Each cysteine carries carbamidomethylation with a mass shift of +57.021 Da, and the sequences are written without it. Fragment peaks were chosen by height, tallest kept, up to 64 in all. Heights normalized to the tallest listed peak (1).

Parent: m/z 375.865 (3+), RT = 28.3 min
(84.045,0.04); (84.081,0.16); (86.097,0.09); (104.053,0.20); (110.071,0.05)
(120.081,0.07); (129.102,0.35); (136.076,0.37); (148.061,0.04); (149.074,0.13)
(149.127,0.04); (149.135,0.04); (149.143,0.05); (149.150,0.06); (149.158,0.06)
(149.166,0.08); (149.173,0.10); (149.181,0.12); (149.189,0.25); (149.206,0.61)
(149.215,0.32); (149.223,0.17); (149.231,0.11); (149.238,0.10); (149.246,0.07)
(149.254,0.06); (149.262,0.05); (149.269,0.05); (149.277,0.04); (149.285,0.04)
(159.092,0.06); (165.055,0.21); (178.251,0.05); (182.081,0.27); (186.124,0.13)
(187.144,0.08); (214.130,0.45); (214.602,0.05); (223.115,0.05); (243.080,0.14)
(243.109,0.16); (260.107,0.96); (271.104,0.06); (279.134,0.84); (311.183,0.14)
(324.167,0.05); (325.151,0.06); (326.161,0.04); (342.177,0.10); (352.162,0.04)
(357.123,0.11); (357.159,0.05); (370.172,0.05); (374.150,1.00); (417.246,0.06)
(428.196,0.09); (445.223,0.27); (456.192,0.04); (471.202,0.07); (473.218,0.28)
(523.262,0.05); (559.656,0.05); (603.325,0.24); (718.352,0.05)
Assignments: {"y(1)": 148.061, "y(3)": 417.246, "y(4)": 603.325, "y(5)": 718.352, "b(2)": 214.130, "b(3)": 311.183, "b(5)": 523.262, "Imm-E-H2O": 84.045, "Imm-L/I": 86.097, "Imm-W": 159.092}
Possible sequences:
- RGPPDWRLE	probable, 90%
Modifications: none
Elemental formula: C50H76N16O14
Explained intensity: 12%
Bond coverage: 6 of 8
Protein match: Putative RNA-binding protein Luc7-like 1 (LUC7L, Q9NQ29)
Location: 344-352
Precursor neutral mass: 1124.573 Da
Order taken from the database: R1-G2, R7-L8

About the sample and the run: Organism: Homo sapiens. Sample conditions: material: cell lysate affinity pull-down; extract: anti-HA pull-down. Proteolysis: Glu-C. MS instrument: Orbitrap Fusion Lumos | fragmentation: HCD.